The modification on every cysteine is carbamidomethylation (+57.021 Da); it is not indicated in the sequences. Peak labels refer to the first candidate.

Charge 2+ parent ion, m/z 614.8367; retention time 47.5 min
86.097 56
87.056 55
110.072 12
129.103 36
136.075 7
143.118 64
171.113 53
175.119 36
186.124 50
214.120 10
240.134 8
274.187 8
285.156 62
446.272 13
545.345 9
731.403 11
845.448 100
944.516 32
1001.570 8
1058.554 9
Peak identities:
175.119: y1
274.187: y2
446.272: y4
545.345: y5
731.403: y7
845.448: y8
944.516: y9
1058.554: y10
171.113: b2
285.156: b3
143.118: a2
186.124: int NV-CO
214.120: int NV
86.097: imm. L/I
87.056: imm. N
Matches:
1) GLNVNDAVTAVR [99%]
Molecular formula: C51H89N17O18
Intensity explained: 89%
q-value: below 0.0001

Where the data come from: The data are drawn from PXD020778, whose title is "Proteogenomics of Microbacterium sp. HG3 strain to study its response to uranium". Sample: Microbacterium sp. The sample: strain: HG3. Digestion: trypsin. Tandem mass spectra were obtained on Q Exactive HF.